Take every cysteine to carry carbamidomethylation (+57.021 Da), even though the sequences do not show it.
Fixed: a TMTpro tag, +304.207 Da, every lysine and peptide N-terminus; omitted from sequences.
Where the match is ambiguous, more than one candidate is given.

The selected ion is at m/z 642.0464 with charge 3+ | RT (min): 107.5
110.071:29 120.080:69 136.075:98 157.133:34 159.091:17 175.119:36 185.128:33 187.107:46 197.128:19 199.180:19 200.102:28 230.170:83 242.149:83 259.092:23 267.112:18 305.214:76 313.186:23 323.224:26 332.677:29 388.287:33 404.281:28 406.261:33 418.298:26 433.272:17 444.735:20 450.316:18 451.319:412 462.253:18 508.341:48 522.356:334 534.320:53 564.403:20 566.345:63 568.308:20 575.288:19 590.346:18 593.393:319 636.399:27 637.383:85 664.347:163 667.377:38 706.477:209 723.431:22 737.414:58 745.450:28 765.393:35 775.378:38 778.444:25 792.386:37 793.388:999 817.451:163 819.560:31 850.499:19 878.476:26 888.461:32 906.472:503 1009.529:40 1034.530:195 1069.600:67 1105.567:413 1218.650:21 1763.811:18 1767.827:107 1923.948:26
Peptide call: TEEELQAILAAK, 0.99
Error: -0.0 ppm; Share of listed intensity explained: 71%; Backbone bonds with an ion: 10 of 11
Assigned peaks:
ion	m/z
y1	451.319
y2	522.356
y3	593.393
y4	706.477
y5	819.560
b1	406.261
b3	664.347
b4	793.388
b5	906.472
b6	1034.530
b7	1105.567
b8	1218.650
b4-H2O	775.378
b5-H2O	888.461
a4	765.393
a5	878.476
internal AI-CO	157.133
internal AI	185.128
internal QA	200.102
internal LQ	242.149
internal EE	259.092
internal LQA	313.186
tag ion	305.214

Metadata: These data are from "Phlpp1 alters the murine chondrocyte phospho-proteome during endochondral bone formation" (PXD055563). Organism: Mus musculus. Conditions of this sample: material: chondrocytes; extract: total protein (unenriched); fraction: 01. The protease used was trypsin. The instrument was Orbitrap Fusion Lumos.